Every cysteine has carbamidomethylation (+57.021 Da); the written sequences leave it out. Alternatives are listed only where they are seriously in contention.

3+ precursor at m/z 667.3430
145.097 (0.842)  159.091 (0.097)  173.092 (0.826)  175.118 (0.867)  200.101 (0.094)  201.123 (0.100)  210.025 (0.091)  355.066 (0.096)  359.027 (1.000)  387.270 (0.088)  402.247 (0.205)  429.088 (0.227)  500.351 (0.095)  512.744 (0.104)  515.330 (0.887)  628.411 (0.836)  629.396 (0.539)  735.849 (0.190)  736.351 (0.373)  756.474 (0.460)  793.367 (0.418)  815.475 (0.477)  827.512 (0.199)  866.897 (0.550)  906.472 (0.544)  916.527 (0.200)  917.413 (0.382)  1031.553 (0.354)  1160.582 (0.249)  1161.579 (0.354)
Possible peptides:
1) GMGAWRADAGEAAQLIQVR - good, 90%
Modifications: none
Molecular formula: C85H138N28O26S
Precursor error: +0.7 ppm
Intensity explained: 35%
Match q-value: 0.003
Organism: Pseudomonas putida
Neutral mass: 1999.007 Da
Stretches of unproven order: G1-M2, G3-A12, Q17-V18
Annotation: [(159.091, "imm(W)"), (175.118, "y1"), (402.247, "y3"), (515.330, "y4"), (628.411, "y5"), (756.474, "y6"), (827.512, "y7"), (906.472, "y17++")]

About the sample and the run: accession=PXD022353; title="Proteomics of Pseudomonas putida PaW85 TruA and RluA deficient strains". Organism(s): Pseudomonas putida KT2440. Sample conditions: strain: PaW85 (KT2440 isogenic); material: whole cells; genotype: truA deletion; medium: M9 glucose + casamino acids; time: mid-log phase. Digestion of the proteins employed trypsin. The instrument in this experiment was LTQ Orbitrap XL.